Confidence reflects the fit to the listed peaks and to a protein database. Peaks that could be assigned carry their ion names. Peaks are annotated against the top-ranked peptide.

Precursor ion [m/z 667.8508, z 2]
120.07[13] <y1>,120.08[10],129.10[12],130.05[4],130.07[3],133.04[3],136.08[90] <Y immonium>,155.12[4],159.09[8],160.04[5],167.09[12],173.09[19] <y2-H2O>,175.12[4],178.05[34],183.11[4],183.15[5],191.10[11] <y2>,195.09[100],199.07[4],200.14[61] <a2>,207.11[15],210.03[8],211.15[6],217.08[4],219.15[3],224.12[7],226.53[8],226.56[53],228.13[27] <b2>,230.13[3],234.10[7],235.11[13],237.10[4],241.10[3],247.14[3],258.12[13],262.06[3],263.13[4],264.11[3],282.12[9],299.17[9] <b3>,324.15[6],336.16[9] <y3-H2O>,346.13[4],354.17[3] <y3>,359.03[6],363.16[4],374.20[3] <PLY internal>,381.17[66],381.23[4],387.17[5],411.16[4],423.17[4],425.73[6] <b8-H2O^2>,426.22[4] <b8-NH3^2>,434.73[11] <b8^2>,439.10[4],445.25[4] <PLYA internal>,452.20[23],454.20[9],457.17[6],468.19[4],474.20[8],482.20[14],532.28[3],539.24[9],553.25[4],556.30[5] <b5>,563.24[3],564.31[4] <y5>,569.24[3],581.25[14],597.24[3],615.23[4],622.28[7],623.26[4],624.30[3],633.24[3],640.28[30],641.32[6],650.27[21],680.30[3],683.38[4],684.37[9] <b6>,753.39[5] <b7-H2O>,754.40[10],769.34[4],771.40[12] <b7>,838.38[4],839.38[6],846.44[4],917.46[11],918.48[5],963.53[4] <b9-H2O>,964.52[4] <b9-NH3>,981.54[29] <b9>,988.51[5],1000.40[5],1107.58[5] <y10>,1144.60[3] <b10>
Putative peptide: NIAKEQSPLYAT
Chance of being right: 99%
PTMs: none; Monoisotopic mass: 1333.6878 Da; Error: -0.5 ppm; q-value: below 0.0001; Organism: Fervidobacterium pennivorans; Residues the ladder does not order: N1-I2, K4-E5

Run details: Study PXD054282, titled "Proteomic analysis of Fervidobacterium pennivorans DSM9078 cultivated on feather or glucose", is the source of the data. The sample is from Fervidobacterium pennivorans DSM 9078. Conditions of this sample: strain: DSM 9078; genome: CP003260. Cleaved with trypsin. The peptides were measured on Orbitrap Exploris 480.